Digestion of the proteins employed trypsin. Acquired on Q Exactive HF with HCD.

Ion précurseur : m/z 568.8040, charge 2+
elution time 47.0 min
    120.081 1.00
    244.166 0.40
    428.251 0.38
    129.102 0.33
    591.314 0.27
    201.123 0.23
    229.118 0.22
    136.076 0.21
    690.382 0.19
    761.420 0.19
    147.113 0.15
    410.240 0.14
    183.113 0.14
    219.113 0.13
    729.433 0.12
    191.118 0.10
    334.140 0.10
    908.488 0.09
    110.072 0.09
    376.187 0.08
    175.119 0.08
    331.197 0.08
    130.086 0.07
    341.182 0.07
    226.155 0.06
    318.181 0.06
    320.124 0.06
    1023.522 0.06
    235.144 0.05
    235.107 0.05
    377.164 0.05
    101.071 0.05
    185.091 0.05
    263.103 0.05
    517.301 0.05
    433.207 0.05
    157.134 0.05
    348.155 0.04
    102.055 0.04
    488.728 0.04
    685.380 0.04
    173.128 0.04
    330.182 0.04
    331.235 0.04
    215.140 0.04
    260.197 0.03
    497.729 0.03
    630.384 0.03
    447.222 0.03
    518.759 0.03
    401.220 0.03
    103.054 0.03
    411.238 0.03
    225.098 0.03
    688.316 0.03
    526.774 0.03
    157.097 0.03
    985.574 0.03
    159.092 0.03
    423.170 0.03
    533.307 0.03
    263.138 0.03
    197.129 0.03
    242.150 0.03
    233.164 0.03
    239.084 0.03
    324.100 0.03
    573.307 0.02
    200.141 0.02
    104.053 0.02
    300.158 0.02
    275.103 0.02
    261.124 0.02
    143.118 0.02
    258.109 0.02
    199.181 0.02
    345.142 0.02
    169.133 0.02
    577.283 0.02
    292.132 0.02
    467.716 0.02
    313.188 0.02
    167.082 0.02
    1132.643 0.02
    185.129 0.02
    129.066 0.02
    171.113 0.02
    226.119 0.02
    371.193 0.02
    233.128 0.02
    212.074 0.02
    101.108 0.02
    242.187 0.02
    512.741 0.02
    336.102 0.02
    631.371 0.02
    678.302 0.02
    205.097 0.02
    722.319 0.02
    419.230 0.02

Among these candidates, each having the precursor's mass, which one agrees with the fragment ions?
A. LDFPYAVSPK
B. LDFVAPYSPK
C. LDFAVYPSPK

Answer: C
Matched b and y ions: 8 for A, 9 for B and 12 for C.

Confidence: 0.99
Fragment annotation: 120.081 imm. F, 244.166 y2, 428.251 y4, 129.102 y1-H2O, 591.314 y5, 201.123 a2, 229.118 b2, 136.076 imm. Y, 690.382 y6, 761.420 y7, 147.113 y1, 410.240 y4-H2O, 219.113 internal FA, 191.118 internal FA-CO, 334.140 internal DFA, 908.488 y8, 376.187 b3, 331.197 y3, 130.086 y1-NH3, 226.155 y2-H2O, 318.181 internal FAV, 1023.522 y9, 235.144 internal VY-CO, 235.107 internal DF-CO, 185.091 internal PS, 263.103 internal DF, 433.207 internal DFAV, 348.155 internal YPS, 447.222 b4, 157.097 internal PS-CO, 263.138 internal VY, 573.307 y5-H2O, 261.124 internal YP, 143.118 internal AV-CO, 313.188 y3-H2O, 167.082 internal PS-H2O, 171.113 internal AV, 233.128 internal YP-CO, 101.108 imm. K, 419.230 a4